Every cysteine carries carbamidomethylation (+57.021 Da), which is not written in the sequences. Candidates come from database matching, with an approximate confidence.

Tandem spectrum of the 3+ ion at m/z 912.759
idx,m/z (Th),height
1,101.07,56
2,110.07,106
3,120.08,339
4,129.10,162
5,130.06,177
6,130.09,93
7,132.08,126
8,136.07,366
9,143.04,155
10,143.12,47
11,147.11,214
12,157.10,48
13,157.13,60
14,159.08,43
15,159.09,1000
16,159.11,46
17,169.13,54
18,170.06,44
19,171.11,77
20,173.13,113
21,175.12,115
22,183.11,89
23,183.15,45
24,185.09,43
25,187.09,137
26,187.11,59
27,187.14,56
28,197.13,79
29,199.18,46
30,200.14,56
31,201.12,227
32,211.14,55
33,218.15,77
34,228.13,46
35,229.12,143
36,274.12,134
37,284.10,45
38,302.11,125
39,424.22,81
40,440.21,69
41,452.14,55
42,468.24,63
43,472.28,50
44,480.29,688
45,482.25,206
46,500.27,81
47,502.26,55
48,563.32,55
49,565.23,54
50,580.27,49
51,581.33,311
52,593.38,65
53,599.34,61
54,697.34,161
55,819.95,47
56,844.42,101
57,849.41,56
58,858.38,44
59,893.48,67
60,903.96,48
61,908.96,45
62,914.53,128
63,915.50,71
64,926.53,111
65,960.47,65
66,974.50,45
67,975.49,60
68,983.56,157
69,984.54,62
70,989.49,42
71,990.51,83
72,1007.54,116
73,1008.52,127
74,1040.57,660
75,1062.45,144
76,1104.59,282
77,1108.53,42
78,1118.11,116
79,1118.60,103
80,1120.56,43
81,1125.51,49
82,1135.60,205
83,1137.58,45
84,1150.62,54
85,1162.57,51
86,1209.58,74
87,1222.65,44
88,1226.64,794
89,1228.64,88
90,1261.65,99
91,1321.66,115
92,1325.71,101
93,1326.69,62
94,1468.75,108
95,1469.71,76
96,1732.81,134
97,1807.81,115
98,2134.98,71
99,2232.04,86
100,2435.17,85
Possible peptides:
1. DWWNSESVTYFWQNWNIPVHK [0.99]
Share of listed intensity explained: 38%; Protein: Diacylglycerol O-acyltransferase 1 (DGAT1, O75907); Location: 363-383; Species: Homo sapiens; Precursor neutral mass: 2735.255 Da
Explained peaks: Imm-W at 159.09 | y4 at 480.29 | Imm-Y at 136.07 | Imm-F at 120.08 | y1 at 147.11 | y9 at 1135.60 | y1-H2O at 129.10 | y13 at 1732.81 | a2 at 274.12 | b2 at 302.11 | y8 at 1007.54 | y10 at 1321.66 | y11 at 1468.75 | Imm-H at 110.07 | y9-NH3 at 1118.60 | y1-NH3 at 130.09 | y18-NH3 at 2232.04 | y19 at 2435.17 | y8-NH3 at 990.51 | y19-NH3++ at 1209.58 | y17 at 2134.98 | y7 at 893.48 | y5 at 593.38 | Imm-Q at 101.07 | b2-H2O at 284.10

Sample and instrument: The sample was sourced from Homo sapiens. The peptides result from digestion with trypsin. Spectra from Q Exactive. Fragment peaks have been charge-reduced to 1+ wherever their charge could be determined.